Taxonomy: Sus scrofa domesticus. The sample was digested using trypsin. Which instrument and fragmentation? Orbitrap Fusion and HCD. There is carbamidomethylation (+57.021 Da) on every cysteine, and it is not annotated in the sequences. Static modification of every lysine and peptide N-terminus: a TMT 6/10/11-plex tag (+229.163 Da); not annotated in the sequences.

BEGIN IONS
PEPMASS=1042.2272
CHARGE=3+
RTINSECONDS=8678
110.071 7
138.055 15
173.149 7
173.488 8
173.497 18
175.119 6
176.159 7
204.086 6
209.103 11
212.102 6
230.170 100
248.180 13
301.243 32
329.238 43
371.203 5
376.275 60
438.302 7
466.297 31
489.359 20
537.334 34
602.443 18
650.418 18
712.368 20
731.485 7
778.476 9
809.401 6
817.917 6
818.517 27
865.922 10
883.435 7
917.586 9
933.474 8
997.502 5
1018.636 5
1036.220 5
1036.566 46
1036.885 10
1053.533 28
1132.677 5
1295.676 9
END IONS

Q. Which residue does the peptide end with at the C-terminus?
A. K = lysine.

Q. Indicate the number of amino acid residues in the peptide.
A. 23 residues in total.

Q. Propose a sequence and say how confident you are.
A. VHAIQCDVRDPNMVQNTVSELIK, almost certain

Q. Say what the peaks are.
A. 230.17: tag ion, 376.28: y1+, 1036.57: y16++, 329.24: b1+, 537.33: b3+, 301.24: a1+, 466.30: b2+, 1053.53: b7+, 818.52: y5+, 489.36: y2+, 712.37: b10++, 650.42: b4+, 602.44: y3+, 209.10: internal-HA, 917.59: y6+, 778.48: b5+, 110.07: imm(H), 731.49: y4+, 883.44: b13++, 438.30: a2+, 809.40: b12-NH3++, 817.92: b12++, 212.10: internal-PN, 1036.22: precursor-H2O+++, 1018.64: y7+, 1132.68: y8+, 371.20: internal-DVR

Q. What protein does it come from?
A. 2,4-dienoyl-CoA reductase [(3E)-enoyl-CoA-producing], mitochondrial (DECR1, A0A4X1UDE2), residues 135 to 157 (other genes whose proteins hold it: 1).

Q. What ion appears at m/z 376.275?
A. The ion y1+ accounts for m/z 376.275: the last residue (K), charge 1+.

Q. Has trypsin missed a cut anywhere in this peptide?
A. The chain stayed uncut after R9, which makes 1.